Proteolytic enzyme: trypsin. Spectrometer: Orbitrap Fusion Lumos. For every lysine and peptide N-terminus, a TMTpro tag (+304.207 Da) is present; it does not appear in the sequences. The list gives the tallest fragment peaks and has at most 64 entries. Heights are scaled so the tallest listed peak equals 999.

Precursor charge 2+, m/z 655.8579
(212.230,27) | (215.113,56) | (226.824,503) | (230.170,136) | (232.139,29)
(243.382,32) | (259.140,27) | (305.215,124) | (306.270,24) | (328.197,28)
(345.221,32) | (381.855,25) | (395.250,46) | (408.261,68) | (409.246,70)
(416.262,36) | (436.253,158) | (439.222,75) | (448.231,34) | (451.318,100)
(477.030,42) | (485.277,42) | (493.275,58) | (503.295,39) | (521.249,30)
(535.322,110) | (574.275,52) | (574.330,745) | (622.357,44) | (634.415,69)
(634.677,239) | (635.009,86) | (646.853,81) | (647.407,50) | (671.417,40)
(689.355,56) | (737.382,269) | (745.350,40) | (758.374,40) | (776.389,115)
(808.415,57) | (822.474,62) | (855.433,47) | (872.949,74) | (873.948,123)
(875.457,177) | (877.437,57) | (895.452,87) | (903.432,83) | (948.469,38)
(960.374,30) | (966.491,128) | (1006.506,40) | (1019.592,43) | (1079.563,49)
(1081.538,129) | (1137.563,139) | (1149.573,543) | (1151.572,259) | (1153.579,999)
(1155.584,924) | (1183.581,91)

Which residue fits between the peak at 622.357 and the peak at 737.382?
For a gap of 115.025, the match is asparagine (N) with deamidation, with residue mass 115.027.

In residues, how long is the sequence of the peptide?
It contains 10 residues.

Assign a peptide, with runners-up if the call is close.
MVSN[Deamidated]ASALGR, 0.99

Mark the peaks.
215.113 → y2-NH3
232.139 → y2
305.215 → tag ion
328.197 → y3-NH3
345.221 → y3
408.261 → a1
416.262 → y4
436.253 → b1
485.277 → y5-H2O
503.295 → y5
535.322 → b2
574.330 → y6
622.357 → b3
646.853 → precursor-H2O^2
689.355 → y7
737.382 → b4
758.374 → y8-H2O
776.389 → y8
808.415 → b5
875.457 → y9
877.437 → b6-H2O
895.452 → b6
948.469 → b7-H2O
966.491 → b7
1079.563 → b8